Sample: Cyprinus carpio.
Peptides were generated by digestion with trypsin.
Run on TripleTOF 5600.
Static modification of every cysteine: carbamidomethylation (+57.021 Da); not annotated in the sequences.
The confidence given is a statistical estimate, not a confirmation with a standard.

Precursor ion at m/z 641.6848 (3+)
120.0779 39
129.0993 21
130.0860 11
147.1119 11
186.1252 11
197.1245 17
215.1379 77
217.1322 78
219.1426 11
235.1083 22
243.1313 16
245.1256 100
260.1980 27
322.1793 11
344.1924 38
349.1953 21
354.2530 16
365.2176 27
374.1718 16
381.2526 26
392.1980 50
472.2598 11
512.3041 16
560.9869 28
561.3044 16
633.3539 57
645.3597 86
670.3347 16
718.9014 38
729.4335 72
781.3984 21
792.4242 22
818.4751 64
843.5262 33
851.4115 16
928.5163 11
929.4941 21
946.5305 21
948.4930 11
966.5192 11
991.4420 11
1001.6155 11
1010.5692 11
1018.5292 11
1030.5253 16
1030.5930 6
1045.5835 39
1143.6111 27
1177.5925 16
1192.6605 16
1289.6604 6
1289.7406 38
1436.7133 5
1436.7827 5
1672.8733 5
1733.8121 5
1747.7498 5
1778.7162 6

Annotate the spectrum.
| m/z | ion |
|---|---|
| 147.1119 | y1 |
| 260.1980 | y2 |
| 633.3539 | y5 |
| 818.4751 | y7 |
| 946.5305 | y8 |
| 1045.5835 | y9 |
| 1192.6605 | y10 |
| 1289.7406 | y11 |
| 645.3597 | y11 2+ |
| 1436.7827 | y12 |
| 718.9014 | y12 2+ |
| 792.4242 | y13 2+ |
| 243.1313 | b2 |
| 130.0860 | y1-NH3 |
| 928.5163 | y8-H2O |
| 929.4941 | y8-NH3 |
| 322.1793 | b3-H2O |
| 215.1379 | a2 |
| 217.1322 | int. PF-CO |
| 245.1256 | int. PF |
| 344.1924 | int. PFV |
| 120.0779 | imm(F) |

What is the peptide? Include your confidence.
  ELPFFPFVQGKPFELK, probability 99%

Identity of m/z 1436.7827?
m/z 1436.7827 is identified as y12, representing the last 12 residues (FPFVQGKPFELK), charge 1+.

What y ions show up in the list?
y1, y2, y5, y7, y8, y9, y10, y11, y12 and y13.

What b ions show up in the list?
b2.